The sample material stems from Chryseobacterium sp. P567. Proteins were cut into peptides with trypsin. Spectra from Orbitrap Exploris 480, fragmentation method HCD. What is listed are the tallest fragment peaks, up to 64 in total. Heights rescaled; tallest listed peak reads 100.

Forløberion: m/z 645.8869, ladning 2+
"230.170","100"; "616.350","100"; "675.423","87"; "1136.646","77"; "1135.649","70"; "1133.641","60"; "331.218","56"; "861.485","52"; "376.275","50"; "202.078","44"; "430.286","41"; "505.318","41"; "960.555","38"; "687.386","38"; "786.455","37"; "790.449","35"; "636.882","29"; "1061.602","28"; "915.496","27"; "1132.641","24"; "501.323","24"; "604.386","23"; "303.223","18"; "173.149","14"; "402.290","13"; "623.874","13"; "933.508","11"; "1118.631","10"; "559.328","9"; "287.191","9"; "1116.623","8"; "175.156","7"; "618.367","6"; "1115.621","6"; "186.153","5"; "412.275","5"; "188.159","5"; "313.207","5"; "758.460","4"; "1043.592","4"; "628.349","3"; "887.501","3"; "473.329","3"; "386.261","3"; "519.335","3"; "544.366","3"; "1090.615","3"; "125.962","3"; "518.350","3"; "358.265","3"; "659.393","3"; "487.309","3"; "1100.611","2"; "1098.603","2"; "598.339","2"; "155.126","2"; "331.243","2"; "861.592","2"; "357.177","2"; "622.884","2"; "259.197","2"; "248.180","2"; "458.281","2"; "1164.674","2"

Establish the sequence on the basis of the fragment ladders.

The 2+ precursor at m/z 645.8869 corresponds to a neutral mass of 1289.759 Da.

The y ions, taken from the C-terminus, build up from water plus a proton (19.018):
y1 376.275: +357.257 = K(+229.16)
y2 505.318: +129.043 = E
y3 604.386: +99.068 = V
y4 675.423: +71.037 = A
y5 790.449: +115.026 = D
y6 861.485: +71.036 = A
y7 960.555: +99.070 = V
How far from the last y ion to MH+? 330.21 = T with the terminal +229.16

The b series goes from the N-terminus, and its starting value is a proton (1.007):
b1 331.218: +330.211 = T with the terminal +229.16
b2 430.286: +99.068 = V
b3 501.323: +71.037 = A
b4 616.350: +115.027 = D
b5 687.386: +71.036 = A
b6 786.455: +99.069 = V
b7 915.496: +129.041 = E
MH+ minus water minus the last b ion: 357.26 = K(+229.16)

Answer: the peptide is (tmt)-TVADAVEK(tmt), with calculated mass 1289.760 Da.

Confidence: 99%
Marked peaks:
- 230.17: intact tag
- 303.22: a1
- 331.22: b1
- 357.18: int. VADA
- 358.27: y1-H2O
- 376.28: y1
- 402.29: a2
- 412.28: b2-H2O
- 430.29: b2
- 473.33: a3
- 487.31: y2-H2O
- 501.32: b3
- 505.32: y2
- 598.34: b4-H2O
- 604.39: y3
- 616.35: b4
- 636.88: precursor-H2O++
- 659.39: a5
- 675.42: y4
- 687.39: b5
- 758.46: a6
- 786.46: b6
- 790.45: y5
- 861.49: y6
- 887.50: a7
- 915.50: b7
- 960.56: y7